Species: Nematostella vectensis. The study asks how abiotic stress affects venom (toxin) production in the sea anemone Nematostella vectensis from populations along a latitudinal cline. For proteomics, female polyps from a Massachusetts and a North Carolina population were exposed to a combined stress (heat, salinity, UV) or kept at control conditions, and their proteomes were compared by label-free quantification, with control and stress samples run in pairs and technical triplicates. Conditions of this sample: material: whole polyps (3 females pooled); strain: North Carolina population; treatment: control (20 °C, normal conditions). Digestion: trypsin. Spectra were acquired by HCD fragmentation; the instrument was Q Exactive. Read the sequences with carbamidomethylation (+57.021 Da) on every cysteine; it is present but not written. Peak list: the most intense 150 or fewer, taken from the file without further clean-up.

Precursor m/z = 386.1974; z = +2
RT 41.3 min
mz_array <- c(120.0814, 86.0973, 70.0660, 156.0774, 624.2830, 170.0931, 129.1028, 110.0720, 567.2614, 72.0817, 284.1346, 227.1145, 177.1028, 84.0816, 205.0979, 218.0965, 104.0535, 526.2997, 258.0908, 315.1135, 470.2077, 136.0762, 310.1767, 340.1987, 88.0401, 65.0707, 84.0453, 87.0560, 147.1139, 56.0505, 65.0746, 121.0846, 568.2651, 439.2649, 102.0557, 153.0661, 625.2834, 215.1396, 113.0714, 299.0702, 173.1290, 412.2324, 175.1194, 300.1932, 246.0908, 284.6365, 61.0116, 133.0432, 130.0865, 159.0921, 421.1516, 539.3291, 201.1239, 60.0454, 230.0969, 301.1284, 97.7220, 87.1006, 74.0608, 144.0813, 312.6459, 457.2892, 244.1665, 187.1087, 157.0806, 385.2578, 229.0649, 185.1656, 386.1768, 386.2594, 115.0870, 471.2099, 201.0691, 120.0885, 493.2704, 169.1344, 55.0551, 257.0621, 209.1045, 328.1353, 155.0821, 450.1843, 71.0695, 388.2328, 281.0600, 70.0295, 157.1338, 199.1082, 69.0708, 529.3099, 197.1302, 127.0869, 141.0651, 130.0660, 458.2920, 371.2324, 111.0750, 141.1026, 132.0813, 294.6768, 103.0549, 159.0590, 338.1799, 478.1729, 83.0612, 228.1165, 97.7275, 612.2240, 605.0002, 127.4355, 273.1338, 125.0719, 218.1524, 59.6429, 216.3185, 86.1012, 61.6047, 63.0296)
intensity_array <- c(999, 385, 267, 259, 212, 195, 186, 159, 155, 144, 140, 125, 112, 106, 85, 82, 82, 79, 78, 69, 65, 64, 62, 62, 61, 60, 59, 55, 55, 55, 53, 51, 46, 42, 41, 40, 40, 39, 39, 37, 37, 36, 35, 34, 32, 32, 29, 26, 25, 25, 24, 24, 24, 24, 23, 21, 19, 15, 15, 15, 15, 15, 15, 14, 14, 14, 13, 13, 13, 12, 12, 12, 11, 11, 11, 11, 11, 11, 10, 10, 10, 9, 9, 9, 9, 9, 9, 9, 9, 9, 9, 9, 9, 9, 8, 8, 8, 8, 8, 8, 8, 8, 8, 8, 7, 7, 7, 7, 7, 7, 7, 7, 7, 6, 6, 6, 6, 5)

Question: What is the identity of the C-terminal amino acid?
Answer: That is histidine (H).

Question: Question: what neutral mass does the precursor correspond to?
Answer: It is 770.380 Da, since (m/z − 1.00728) × 2 gives that value.

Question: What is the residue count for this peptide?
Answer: It has 7 residues.

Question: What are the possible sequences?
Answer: NMSVIAH
How sure: 98%

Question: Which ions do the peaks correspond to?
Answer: 156.0774 (y1), 227.1145 (y2), 340.1987 (y3), 439.2649 (y4), 526.2997 (y5), 246.0908 (b2), 209.1045 (y2-H2O), 229.0649 (b2-NH3), 315.1135 (b3-H2O), 87.0560 (a1), 218.0965 (a2), 300.1932 (internal SVI), 371.2324 (internal SVIA), 60.0454 (imm S), 72.0817 (imm V), 86.0973 (imm L/I), 104.0535 (imm M), 110.0720 (imm H), 87.1006 (imm L/I+i), 111.0750 (imm H+i), 157.0806 (y1+i), 228.1165 (y2+i)

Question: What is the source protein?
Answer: Tr-type G domain-containing protein (NEMVEDRAFT_v1g162182, A7RSB9), residues 9 to 15 (shared; other genes: 2).

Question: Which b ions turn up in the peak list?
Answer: b2.

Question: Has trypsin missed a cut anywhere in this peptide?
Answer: The peptide contains none.

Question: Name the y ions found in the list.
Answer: y1, y2, y3, y4 and y5.